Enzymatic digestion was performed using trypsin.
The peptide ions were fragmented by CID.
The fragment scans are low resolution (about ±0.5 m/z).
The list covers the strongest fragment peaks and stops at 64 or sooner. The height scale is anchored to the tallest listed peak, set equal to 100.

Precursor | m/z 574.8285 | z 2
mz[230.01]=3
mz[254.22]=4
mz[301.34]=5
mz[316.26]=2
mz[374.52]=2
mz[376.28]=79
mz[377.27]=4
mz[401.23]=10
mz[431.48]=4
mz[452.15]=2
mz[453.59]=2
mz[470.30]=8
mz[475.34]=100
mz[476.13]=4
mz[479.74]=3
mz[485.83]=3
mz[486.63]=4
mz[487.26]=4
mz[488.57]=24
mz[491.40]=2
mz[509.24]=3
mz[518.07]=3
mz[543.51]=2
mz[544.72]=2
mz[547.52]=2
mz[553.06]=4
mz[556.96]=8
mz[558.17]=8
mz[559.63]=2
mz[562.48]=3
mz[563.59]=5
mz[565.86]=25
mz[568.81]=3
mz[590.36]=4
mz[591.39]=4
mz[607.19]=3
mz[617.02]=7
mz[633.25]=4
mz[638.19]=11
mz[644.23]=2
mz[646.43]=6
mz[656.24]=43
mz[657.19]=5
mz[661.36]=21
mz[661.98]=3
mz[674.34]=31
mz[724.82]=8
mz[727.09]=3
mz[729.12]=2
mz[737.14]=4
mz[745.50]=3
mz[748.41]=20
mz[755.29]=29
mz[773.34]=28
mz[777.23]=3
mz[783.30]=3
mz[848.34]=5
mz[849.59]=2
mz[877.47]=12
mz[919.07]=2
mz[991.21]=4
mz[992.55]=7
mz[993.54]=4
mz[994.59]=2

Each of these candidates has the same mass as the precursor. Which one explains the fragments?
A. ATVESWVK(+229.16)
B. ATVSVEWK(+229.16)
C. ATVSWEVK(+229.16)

ATVESWVK(+229.16), option A.

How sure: almost certain
Fragment annotation: 475.34 is y2 | 376.28 is y1 | 656.24 is b6-H2O | 674.34 is b6 | 755.29 is b7-H2O | 773.34 is b7 | 565.86 is precursor-H2O++ | 661.36 is y3 | 748.41 is y4 | 877.47 is y5 | 401.23 is b4 | 470.30 is b5-H2O | 657.19 is b6-H2O isotope | 254.22 is b3-H2O | 377.27 is y1 isotope